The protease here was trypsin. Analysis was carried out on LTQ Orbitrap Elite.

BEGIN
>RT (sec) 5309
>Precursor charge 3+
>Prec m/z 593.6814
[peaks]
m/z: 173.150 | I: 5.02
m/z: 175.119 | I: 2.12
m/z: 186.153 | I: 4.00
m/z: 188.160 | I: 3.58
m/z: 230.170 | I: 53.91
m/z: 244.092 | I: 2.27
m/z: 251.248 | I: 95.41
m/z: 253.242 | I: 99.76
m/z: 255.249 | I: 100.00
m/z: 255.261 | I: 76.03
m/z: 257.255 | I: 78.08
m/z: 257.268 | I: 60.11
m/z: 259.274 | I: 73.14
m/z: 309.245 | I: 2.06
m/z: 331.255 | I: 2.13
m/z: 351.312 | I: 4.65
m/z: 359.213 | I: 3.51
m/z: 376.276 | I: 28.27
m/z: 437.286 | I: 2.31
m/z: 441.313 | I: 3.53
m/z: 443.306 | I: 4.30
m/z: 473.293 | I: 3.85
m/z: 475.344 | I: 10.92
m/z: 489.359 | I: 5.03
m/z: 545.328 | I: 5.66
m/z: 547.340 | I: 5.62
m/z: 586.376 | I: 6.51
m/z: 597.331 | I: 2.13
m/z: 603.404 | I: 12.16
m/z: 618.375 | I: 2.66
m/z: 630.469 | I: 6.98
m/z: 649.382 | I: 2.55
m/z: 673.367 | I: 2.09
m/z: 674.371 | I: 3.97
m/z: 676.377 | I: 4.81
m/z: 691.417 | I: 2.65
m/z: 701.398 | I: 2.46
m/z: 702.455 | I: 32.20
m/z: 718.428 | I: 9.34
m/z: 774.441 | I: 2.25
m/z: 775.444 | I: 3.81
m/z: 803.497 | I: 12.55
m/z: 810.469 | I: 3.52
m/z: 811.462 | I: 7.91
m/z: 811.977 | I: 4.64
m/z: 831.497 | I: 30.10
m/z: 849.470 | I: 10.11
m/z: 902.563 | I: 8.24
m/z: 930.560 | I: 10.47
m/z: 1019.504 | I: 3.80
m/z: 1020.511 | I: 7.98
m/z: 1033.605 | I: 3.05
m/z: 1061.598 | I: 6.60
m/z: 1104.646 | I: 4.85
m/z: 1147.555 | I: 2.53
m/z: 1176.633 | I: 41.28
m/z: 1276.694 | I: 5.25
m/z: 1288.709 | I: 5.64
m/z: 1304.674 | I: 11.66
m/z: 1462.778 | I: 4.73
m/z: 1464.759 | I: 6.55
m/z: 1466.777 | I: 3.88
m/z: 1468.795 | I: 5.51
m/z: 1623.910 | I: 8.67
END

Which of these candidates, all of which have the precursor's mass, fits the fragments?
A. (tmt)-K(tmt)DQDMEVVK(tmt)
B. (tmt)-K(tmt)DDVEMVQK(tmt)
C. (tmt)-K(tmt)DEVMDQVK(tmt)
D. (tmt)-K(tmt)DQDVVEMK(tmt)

Candidate C: (tmt)-K(tmt)DEVMDQVK(tmt). b and y ions matched in the spectrum: 4 for A, 4 for B, 10 for C and 2 for D.

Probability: 99%
Explained peaks: 376.276 (y1+); 475.344 (y2+); 603.404 (y3+); 718.428 (y4+); 849.470 (y5+); 702.455 (b2+); 831.497 (b3+); 930.560 (b4+); 1061.598 (b5+); 1176.633 (b6+); 586.376 (y3-NH3+); 701.398 (y4-NH3+); 803.497 (a3+); 1033.605 (a5+); 230.170 (tag ion)